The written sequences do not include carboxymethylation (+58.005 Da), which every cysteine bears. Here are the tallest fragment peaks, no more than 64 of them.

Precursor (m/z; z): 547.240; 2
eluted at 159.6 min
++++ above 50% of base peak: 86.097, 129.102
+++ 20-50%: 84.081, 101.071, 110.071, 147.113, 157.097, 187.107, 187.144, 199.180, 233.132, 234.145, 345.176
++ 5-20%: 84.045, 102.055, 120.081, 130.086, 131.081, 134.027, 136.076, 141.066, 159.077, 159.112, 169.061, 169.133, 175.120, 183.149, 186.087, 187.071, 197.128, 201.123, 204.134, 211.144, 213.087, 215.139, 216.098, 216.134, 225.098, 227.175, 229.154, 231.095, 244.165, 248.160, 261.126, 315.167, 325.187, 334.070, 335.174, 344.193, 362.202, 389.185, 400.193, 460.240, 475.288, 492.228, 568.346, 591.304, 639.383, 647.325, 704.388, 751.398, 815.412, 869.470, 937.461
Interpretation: CGDLEEELK
ID confidence: 0.90
Formula: C44H72N10O20S
Monoisotopic mass: 1092.4645 Da
Explained intensity: 30%
Bonds covered: 3 of 8
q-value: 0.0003
Measured neutral mass: 1092.465 Da
Residues whose order the peaks leave open: C1-D3, E5-L8
Fragment annotation:
84.045  Imm-E-H2O
84.081  Imm-K-NH3
86.097  Imm-L/I
102.055  Imm-E
129.102  y1-H2O
130.086  y1-NH3
134.027  a1
147.113  y1
315.167  y5-H2O++
334.070  b3
647.325  y5

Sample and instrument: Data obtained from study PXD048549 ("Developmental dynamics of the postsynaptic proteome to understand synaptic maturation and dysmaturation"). Species listed for the study: Callithrix jacchus and Mus musculus. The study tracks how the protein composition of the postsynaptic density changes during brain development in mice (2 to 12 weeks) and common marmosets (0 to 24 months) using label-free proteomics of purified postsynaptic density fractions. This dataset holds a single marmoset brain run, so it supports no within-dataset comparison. Recorded for this sample: health: normal; time: adult; extract: postsynaptic density fraction. Proteins were proteolysed with trypsin. Fragmentation: HCD; instrument: Q Exactive HF-X.